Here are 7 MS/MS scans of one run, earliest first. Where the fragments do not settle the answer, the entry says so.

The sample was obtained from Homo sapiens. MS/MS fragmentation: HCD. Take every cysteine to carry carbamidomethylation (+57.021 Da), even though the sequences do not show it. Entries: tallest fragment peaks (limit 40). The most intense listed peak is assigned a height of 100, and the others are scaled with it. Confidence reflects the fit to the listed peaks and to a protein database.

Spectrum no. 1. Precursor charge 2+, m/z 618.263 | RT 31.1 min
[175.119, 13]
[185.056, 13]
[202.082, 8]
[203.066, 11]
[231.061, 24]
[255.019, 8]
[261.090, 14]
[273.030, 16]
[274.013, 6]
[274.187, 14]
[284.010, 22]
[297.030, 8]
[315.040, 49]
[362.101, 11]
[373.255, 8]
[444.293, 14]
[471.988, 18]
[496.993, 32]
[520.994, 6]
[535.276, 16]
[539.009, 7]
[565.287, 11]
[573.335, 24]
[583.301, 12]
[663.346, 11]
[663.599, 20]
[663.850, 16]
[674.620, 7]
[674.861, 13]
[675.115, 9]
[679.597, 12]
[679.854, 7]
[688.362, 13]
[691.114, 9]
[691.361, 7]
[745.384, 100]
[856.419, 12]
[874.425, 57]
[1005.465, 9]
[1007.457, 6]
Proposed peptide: DDMEGDEAVVR
Conf.: 99%
Cleavages seen: 9 of 10
Neutral mass: 1234.511 Da
Fragment annotation:
y1 175.119
y2 274.187
y3 373.255
y4 444.293
y5 573.335
y6 688.362
y7 745.384
y8 874.425
y9 1005.465
b2 231.061
b3 362.101
y8-18 856.419
a2 203.066
ME internal 261.090

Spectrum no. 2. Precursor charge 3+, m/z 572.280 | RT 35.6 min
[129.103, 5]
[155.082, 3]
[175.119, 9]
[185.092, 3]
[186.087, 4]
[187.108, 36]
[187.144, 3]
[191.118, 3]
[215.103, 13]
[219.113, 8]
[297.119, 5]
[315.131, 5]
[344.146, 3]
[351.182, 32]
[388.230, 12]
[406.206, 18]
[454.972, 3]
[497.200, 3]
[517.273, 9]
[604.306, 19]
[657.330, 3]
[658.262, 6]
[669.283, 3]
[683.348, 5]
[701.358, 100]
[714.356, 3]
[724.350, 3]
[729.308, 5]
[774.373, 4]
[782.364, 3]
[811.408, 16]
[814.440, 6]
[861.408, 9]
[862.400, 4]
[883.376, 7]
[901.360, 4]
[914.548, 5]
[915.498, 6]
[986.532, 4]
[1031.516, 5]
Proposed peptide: DVEGQEAATLPSEGGVR
Conf.: 99%
Cleavages seen: 11 of 16
Neutral mass: 1713.818 Da
Fragment annotation:
y1 175.119
y4 388.230
y5 517.273
y6 604.306
y7 701.358
y7^2 351.182
y8 814.440
y9 915.498
y10 986.532
b2 215.103
b3 344.146
b6 658.262
b7 729.308
y7-18 683.348
b9-18 883.376
a2 187.108
PS internal 185.092
GQ internal 186.087
EGQ-18 internal 297.119
EGQ internal 315.131

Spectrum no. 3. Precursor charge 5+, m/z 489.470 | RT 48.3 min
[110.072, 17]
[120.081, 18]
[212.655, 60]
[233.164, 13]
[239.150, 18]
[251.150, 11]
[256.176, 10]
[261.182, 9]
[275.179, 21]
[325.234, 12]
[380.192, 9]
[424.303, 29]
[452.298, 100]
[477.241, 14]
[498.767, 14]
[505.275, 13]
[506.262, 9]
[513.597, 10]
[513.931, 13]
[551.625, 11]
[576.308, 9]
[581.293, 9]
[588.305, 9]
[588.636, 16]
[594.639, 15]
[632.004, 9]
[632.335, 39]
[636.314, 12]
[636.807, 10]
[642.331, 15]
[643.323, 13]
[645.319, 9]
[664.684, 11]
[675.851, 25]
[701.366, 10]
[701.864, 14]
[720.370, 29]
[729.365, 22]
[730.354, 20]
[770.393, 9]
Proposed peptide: VRPVPLELHIQGFN[Deamidated]ISHTQTR
Conf.: 65%
Other contenders: VRPVPLELHIQGFNISHTQ[Deamidated]TR - 25%; VRPVPLELHIQ[Deamidated]GFNISHTQTR - 5%
These differ only in where the modification sits.
Neutral mass: 2442.314 Da
Fragment annotation for the first candidate:
y4 505.275
y5 642.331
y6 729.365
y10^2 581.293
y11^2 645.319
y12^2 701.864
y13^2 770.393
y13^3 513.931
y14^3 551.625
y15^3 594.639
y16^3 632.335
y17^3 664.684
b2 256.176
b4 452.298
b5^2 275.179
y11-18^2 636.314
y11-17^2 636.807
b2-17 239.150
b2-17^2 120.081
a3 325.234
a4 424.303
LH internal 251.150
ELH internal 380.192
immonium H 110.072

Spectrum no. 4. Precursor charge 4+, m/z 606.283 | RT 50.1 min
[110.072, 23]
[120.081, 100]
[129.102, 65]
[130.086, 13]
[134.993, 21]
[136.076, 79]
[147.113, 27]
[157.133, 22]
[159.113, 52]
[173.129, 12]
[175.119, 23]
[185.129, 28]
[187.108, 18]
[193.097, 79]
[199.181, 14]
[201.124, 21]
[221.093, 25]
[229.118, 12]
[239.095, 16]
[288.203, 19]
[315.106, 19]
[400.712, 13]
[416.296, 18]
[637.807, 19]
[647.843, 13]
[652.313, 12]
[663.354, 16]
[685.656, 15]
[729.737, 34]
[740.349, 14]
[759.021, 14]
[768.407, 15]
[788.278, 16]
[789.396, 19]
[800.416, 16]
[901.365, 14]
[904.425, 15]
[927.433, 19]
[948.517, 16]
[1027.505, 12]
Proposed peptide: FGYTDNFHGGHFEIHFNQVR
Conf.: 90%
Cleavages seen: 6 of 19
Neutral mass: 2421.103 Da
Fragment annotation:
y1 175.119
y5 663.354
y6 800.416
y6^2 400.712
y13^2 789.396
y17^3 685.656
y19^3 759.021
immonium H 110.072
immonium F 120.081
immonium Y 136.076

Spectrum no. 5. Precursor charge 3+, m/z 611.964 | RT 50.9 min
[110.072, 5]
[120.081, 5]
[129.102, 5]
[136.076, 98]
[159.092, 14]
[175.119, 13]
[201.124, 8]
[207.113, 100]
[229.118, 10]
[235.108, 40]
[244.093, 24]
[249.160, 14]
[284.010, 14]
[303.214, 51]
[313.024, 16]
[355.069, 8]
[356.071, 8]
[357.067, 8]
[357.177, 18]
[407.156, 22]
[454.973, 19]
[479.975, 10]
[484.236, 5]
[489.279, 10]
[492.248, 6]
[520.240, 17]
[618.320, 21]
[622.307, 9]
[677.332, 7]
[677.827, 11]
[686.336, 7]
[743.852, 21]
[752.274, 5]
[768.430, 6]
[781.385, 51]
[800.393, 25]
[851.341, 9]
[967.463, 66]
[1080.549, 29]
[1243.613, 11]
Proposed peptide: AYLDQYLWYEADKR
Conf.: 99%
Cleavages seen: 11 of 13
Neutral mass: 1832.870 Da
Fragment annotation:
y1 175.119
y2 303.214
y4 489.279
y5 618.320
y6 781.385
y7 967.463
y7^2 484.236
y8 1080.549
y9 1243.613
y9^2 622.307
y10^2 686.336
y11^2 743.852
y12^2 800.393
b2 235.108
y10-18^2 677.332
y10-17^2 677.827
a2 207.113
LD-28 internal 201.124
LD internal 229.118
DQ internal 244.093
LDQ internal 357.177
DQY internal 407.156
YLDQ internal 520.240
immonium Y 136.076
immonium W 159.092

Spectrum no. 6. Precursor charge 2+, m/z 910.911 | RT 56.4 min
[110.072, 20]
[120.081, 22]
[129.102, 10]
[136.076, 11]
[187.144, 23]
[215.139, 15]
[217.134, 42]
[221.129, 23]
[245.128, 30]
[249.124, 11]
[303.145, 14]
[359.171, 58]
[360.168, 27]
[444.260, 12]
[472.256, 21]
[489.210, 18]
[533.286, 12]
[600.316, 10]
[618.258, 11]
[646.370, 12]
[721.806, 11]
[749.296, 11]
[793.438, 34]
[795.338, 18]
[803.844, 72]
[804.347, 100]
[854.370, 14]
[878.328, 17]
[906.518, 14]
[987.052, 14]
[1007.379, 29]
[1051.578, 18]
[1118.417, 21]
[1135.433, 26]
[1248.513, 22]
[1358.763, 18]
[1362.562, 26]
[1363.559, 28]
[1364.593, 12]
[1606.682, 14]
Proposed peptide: ITPFNLQEEMEEGHF
Conf.: 99%
Cleavages seen: 12 of 14
Neutral mass: 1819.807 Da
Fragment annotation:
y2 303.145
y3 360.168
y4 489.210
y5 618.258
y6 749.296
y7 878.328
y8 1007.379
y9 1135.433
y10 1248.513
y11 1362.562
y13 1606.682
y13^2 803.844
y14^2 854.370
b2 215.139
y9-17 1118.417
y13-17^2 795.338
a2 187.144
PF-28 internal 217.134
PF internal 245.128
PFN internal 359.171
PFNL internal 472.256
PFNLQ internal 600.316
immonium H 110.072
immonium F 120.081
y13^2 M+1 804.347
y11 M+1 1363.559

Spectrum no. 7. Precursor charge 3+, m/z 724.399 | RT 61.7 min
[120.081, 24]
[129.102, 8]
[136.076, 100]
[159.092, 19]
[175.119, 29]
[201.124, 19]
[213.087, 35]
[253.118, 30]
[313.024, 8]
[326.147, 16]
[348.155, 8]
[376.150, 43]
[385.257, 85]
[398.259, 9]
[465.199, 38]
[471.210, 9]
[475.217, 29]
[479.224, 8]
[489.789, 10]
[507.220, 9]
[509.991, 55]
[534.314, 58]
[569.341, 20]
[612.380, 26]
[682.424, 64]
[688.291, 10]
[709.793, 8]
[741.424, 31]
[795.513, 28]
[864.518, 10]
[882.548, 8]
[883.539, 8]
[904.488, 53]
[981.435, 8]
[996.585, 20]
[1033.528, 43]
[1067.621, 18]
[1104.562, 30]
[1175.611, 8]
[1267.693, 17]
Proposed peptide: RGLIEIISNAAEYENIPIR
Conf.: 99%
Cleavages seen: 12 of 18
Neutral mass: 2170.175 Da
Fragment annotation:
y1 175.119
y3 385.257
y5 612.380
y6 741.424
y7 904.488
y8 1033.528
y9 1104.562
y10 1175.611
b5 569.341
b6 682.424
b7 795.513
b7^2 398.259
b8 882.548
b9 996.585
b10 1067.621
b10^2 534.314
b12 1267.693
b8-18 864.518
b9-18^2 489.789
IS internal 201.124
immonium Y 136.076